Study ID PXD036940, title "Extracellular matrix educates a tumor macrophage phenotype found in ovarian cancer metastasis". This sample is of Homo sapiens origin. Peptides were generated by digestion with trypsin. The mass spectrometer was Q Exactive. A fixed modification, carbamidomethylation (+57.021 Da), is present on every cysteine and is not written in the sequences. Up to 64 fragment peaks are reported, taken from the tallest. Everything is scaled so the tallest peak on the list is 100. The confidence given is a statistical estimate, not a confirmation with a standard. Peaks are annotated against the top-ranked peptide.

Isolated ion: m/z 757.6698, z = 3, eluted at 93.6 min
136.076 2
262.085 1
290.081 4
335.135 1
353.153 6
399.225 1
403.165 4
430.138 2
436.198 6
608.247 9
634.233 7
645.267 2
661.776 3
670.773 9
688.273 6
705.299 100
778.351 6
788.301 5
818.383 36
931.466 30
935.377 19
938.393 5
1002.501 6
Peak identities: 436.198 = y3 | 608.247 = y5 | 705.299 = y6 | 353.153 = y6(2+) | 818.383 = y7 | 931.466 = y8 | 1002.501 = y9 | 290.081 = b2 | 403.165 = b3 | 634.233 = b5 | 788.301 = b7 | 935.377 = b8 | 688.273 = y6-NH3 | 262.085 = a2 | 335.135 = internal YGN | 430.138 = internal PGN[Deamidated]C | 136.076 = imm. Y
Candidates, best first:
  CEICAPGFYGNALLPGN[Deamidated]CTR [firm, 98%]
PTMs: deamidation on N17
Elemental formula: C96H147N27O31S3
Calculated mass: 2269.9918 Da
Cleavages seen: 11 of 19
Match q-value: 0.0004
Protein: Laminin subunit alpha-5 (LAMA5, O15230)
Neutral mass: 2269.988 Da
Stretches of unproven order: C1-E2, C4-A5, P6-G7, Y9-N11, G16-N17, C18-R20